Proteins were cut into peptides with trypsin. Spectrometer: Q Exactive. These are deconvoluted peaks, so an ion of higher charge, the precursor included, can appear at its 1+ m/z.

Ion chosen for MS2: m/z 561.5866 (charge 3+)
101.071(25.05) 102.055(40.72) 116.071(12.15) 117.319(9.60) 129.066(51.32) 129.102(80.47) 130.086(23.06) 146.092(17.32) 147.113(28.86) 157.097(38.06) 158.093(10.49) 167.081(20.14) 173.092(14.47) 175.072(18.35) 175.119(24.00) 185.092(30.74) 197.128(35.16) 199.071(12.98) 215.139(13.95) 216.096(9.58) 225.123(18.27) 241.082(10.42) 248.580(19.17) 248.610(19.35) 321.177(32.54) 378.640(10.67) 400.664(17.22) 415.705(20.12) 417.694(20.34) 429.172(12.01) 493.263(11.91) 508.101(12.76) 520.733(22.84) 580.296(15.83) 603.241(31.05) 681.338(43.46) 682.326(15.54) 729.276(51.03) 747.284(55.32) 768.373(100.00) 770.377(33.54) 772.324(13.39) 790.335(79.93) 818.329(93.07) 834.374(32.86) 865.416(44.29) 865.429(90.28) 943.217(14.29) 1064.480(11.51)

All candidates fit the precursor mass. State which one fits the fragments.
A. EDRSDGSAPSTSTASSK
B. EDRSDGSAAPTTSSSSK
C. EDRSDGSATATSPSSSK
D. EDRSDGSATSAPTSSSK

It is A, EDRSDGSAPSTSTASSK. Matching b and y ions: 10 for A, 6 for B, 6 for C and 6 for D.

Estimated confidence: secure, 99%
Marked peaks:
102.055  a1
129.102  y1-H2O
130.086  y1-NH3
147.113  y1
157.097  int PS-CO
167.081  int PS-H2O
173.092  int TA
175.072  int SS
185.092  int PS
216.096  int GSA
321.177  y3
400.664  b8-H2O²⁺
493.263  y5
580.296  y6
603.241  b5
681.338  y7
729.276  b7-H2O
747.284  b7
768.373  y8
790.335  a8
818.329  b8
865.429  y9